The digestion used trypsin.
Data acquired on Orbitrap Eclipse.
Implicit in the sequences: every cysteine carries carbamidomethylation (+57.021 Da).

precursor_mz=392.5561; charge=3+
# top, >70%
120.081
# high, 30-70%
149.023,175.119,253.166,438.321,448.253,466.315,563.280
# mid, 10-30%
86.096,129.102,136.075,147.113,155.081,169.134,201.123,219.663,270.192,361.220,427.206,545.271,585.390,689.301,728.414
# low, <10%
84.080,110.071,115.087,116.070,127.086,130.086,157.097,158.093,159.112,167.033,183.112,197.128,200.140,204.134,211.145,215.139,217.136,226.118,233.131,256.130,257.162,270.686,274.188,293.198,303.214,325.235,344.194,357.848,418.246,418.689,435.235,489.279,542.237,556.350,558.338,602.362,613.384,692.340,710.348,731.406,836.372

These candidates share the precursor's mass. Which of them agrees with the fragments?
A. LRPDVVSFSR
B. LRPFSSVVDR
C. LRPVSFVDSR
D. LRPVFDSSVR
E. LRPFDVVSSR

D. In terms of matched b and y ions, the counts are 2 for A, 2 for B, 4 for C, 10 for D and 4 for E.

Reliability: 99%
Peaks accounted for: y1 175.12; y2 274.19; y3 361.22; y4 448.25; y5 563.28; y6 710.35; b2 270.19; b4 466.32; b5 613.38; b6 728.41; y1-NH3 158.09; y2-NH3 257.16; y3-NH3 344.19; y5-H2O 545.27; y6-H2O 692.34; b2-NH3 253.17; b2-NH3++ 127.09; a4 438.32; a5 585.39; int PV-CO 169.13; int PV 197.13; L/I immonium 86.10; F immonium 120.08